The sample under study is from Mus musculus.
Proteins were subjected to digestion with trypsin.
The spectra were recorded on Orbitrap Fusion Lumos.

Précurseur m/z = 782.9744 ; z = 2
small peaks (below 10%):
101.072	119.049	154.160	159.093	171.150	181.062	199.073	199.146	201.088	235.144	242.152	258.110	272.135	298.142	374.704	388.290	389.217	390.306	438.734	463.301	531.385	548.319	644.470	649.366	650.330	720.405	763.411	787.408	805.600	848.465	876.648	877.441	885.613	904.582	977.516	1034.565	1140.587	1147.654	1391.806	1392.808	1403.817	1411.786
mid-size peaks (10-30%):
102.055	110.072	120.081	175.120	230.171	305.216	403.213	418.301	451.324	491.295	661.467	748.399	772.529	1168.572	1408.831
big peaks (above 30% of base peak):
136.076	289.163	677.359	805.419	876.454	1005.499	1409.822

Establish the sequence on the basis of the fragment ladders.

A precursor at m/z 782.9744 with charge 2+ means a neutral mass of 1563.934 Da.

Series: y; read from: C-terminus; start: water plus a proton (19.018):
y1 175.120: +156.102 = R
y2 289.163: +114.043 = N
y 1034.565: +745.402 = a gap, not read here
y 1147.654: +113.089 = L/I
Remainder from the last y ion to MH+: 417.29 = L/I with the terminal +304.21

b ladder, read from the N-terminal end, beginning with a proton (1.007):
b1 418.301: +417.294 = L/I with the terminal +304.21
b2 531.385: +113.084 = L/I
b3 644.470: +113.085 = L/I
b4 772.529: +128.059 = Q
b5 885.613: +113.084 = L/I

Joining the ladders at b 885.613 and y 289.163: 391.17 = a gap, not read here

What the steps support is [+304.2071]-LLLQL(391.17 Da)NR; they leave the rest open. Mass does not tell L from I, so L stands for either.

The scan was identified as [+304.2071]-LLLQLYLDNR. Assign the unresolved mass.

391.17 = YLD (calculated 391.174)
Total: 1563.931 Da calculated, 1563.934 Da from the precursor.

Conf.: 99%
Marked peaks:
175.120  y1
289.163  y2
1034.565  y8
1147.654  y9
418.301  b1
531.385  b2
644.470  b3
772.529  b4
885.613  b5
272.135  y2-17
390.306  a1
101.072  immonium Q
136.076  immonium Y
305.216  tag ion